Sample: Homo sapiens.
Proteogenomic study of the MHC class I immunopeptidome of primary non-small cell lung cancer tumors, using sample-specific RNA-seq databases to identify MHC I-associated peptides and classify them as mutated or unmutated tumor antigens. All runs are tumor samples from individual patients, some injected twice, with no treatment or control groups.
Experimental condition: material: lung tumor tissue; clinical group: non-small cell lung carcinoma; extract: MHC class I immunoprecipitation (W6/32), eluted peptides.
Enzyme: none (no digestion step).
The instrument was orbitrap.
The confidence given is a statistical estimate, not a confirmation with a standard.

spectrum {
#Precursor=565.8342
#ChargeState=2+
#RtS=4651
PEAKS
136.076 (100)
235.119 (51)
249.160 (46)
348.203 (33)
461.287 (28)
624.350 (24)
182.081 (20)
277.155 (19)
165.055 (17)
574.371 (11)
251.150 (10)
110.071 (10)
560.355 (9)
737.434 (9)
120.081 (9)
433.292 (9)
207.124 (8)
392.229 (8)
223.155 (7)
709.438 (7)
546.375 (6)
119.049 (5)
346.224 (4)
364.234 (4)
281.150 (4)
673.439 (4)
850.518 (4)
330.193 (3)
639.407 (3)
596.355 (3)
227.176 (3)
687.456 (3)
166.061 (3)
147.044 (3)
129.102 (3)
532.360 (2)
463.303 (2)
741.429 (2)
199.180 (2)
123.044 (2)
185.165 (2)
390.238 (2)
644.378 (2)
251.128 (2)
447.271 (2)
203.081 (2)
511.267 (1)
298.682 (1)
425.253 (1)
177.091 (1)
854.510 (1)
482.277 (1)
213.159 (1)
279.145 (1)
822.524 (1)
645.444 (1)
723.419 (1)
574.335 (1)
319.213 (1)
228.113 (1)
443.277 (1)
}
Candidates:
#1 YLLPHILVY: 99%
Mods: none; Chemical formula: C58H87N11O12; Monoisotopic mass: 1129.6536 Da; Intensity explained: 79%; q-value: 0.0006; Source protein: Serine/threonine-protein kinase ATR (ATR, Q13535); Residues: 1527-1535; Taxon: Homo sapiens
What each peak is: {"y1+": 182.081, "y2+": 281.150, "y5+": 644.378, "y6+": 741.429, "y7+": 854.510, "b2+": 277.155, "b3+": 390.238, "b5+": 624.350, "b6+": 737.434, "b7+": 850.518, "a2+": 249.160, "a5+": 596.355, "a6+": 709.438, "a7+": 822.524, "internal-LV-CO": 185.165, "internal-LL-CO": 199.180, "internal-PH-CO": 207.124, "internal-LV": 213.159, "internal-HI-CO": 223.155, "internal-LL": 227.176, "internal-PH": 235.119, "internal-HI": 251.150, "internal-LPH": 348.203, "internal-HIL": 364.234, "internal-LLPH": 461.287, "internal-HILV": 463.303, "internal-PHILV": 560.355, "immonium H": 110.071, "immonium Y": 136.076}